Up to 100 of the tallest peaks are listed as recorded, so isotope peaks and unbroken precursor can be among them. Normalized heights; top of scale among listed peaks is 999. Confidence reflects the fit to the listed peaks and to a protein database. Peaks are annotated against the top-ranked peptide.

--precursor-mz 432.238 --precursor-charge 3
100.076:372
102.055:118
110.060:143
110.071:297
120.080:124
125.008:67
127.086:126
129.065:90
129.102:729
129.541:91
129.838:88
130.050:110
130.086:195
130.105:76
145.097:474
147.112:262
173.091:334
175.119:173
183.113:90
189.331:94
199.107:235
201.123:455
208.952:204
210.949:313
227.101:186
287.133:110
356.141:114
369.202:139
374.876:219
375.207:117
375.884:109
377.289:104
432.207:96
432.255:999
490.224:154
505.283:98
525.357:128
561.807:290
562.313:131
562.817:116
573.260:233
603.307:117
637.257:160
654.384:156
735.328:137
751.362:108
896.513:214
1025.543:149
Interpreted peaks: 102.055: imm(E) | 110.071: imm(H) | 129.102: y1-H2O | 130.086: y1-NH3 | 145.097: a2 | 147.112: y1 | 173.091: b2 | 356.141: PEE internal | 374.876: y9³⁺ | 375.207: y9³⁺ iso1 | 525.357: y4 | 561.807: y9²⁺ | 562.313: y9²⁺ iso1 | 562.817: y9²⁺ iso2 | 654.384: y5 | 735.328: PEEIEH internal | 896.513: y7 | 1025.543: y8
Hits:
  ATPEEIEHLKK | firm
Elemental formula: C57H95N15O19
Explained intensity: 43%
Protein match: Uncharacterized protein (GXM18_15025, A0ABX6J999)
Organism: Blautia producta
Measured neutral mass: 1293.692 Da
Stretches of unproven order: A1-T2, E5-I6, H8-K10

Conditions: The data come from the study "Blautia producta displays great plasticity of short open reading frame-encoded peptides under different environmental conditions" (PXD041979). Species of origin: Blautia producta ATCC 27340 = DSM 2950. These conditions combined YCFA or BHI medium, different pH values and supplements (yeast extract, short-chain fatty acids or LPS). Full proteomes and low-molecular-weight fractions (after acidic or basic depletion of large proteins) were analysed by bottom-up proteomics, and two conditions were also analysed by top-down proteomics. Sample conditions: strain: DSM 2950; genome: CP039126; material: cells; time: exponential phase; medium: YCFA; extract: low-molecular-weight fraction, basic depletion (ACN/TEAB). Proteins were cut into peptides with trypsin. The fragmentation method was HCD.